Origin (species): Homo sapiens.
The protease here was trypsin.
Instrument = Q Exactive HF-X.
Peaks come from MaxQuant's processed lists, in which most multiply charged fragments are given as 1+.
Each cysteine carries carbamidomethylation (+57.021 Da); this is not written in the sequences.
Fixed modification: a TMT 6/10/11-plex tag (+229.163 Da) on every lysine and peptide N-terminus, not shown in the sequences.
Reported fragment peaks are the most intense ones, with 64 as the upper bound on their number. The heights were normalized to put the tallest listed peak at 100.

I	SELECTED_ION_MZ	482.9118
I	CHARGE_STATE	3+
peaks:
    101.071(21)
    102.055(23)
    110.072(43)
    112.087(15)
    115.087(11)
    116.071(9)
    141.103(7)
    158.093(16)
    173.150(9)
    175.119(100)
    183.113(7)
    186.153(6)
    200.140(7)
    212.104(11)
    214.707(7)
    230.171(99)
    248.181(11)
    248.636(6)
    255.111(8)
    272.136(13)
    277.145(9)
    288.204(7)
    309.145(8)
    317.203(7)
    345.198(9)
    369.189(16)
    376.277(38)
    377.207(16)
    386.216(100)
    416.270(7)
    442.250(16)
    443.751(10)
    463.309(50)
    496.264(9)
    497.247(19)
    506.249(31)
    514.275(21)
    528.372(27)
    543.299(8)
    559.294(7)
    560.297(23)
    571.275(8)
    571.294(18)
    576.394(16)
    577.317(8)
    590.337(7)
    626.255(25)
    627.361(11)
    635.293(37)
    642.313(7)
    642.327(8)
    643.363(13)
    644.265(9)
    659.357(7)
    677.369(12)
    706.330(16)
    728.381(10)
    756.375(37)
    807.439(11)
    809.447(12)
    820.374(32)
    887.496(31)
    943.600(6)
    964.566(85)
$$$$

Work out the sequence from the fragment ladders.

Precursor: m/z 482.9118; charge: 3+; neutral mass: 1445.714 Da.

For the y series, read from the C-terminus and start from water plus a proton (19.018):
y1 175.119: +156.101 = R
y3 386.216: +211.097 = tentatively N + P, order unknown
y4 514.275: +128.059 = Q
y5 627.361: +113.086 = L/I
From the last y ion to the intact peptide (MH+): 819.36 = a gap of unknown composition

The b series is read from the N-terminus and starts from a proton (1.007):
b1 377.207: +376.200 = M(+15.99) with the terminal +229.16
b2 506.249: +129.042 = E
b3 635.293: +129.044 = E
b4 706.330: +71.037 = A
b5 820.374: +114.044 = N

Reading, N- to C-terminus: M[Oxidation]EEANLQ[211.097 Da]R (unresolved stretches are given as masses). Each L may be isoleucine.

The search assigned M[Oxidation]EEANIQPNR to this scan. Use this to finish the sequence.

- PN: calculated 211.096, observed 211.097
Its calculated mass is 1445.714 Da, and the precursor gives 1445.714.

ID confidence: 99%
Peak labels: y1 = 175.119 | y3 = 386.216 | y4 = 514.275 | y5 = 627.361 | b1 = 377.207 | b2 = 506.249 | b3 = 635.293 | b4 = 706.330 | b5 = 820.374 | y1-17 = 158.093 | y2-17 = 272.136 | y3-17 = 369.189 | y4-18 = 496.264 | y4-17 = 497.247 | b2-64 = 442.250 | b3-64 = 571.294 | b4-64 = 642.327 | b5-64 = 756.375 | imm. Q = 101.071 | imm. E = 102.055 | imm. R-17 = 112.087 | tag ion = 230.171